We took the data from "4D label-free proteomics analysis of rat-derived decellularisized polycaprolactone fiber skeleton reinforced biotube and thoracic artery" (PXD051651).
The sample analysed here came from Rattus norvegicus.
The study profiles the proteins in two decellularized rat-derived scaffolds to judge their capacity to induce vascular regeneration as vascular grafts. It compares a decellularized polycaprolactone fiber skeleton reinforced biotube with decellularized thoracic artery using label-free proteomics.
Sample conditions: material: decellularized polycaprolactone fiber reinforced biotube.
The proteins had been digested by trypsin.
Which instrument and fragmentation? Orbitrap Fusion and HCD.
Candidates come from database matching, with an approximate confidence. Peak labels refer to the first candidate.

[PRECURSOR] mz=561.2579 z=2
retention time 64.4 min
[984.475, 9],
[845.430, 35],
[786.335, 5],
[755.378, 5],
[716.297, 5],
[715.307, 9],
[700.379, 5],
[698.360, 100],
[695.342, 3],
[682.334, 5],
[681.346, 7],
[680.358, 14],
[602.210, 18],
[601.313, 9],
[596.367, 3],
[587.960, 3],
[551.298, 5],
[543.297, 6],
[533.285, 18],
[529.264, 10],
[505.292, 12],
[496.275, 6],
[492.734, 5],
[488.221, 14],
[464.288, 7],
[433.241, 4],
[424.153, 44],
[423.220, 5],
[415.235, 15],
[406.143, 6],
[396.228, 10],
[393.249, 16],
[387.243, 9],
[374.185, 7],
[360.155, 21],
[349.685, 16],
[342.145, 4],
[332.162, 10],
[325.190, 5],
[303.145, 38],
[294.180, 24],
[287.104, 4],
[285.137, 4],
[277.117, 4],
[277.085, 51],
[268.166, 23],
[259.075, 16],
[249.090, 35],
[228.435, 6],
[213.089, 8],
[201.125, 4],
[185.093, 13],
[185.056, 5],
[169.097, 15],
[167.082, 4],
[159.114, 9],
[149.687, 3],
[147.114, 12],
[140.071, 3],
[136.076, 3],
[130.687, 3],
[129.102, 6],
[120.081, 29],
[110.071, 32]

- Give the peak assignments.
  y2 303.15 | y3 374.19 | y4 488.22 | y5 601.31 | y6 698.36 | y6^2+ 349.69 | y7 845.43 | y7^2+ 423.22 | b2 277.09 | b3 424.15 | y2-H2O 285.14 | b2-CH4SO 213.09 | b2-H2O 259.08 | b3-CH4SO 360.16 | b3-H2O 406.14 | a2 249.09 | EF internal 277.12 | PLN internal 325.19 | PLNAH internal 533.29 | Imm-H 110.07 | Imm-F 120.08

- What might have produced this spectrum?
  {"M(ox)EFPLNAHF": "firm"}

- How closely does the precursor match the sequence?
  The calculated value is m/z 561.2579, and the resulting error is +0.1 ppm.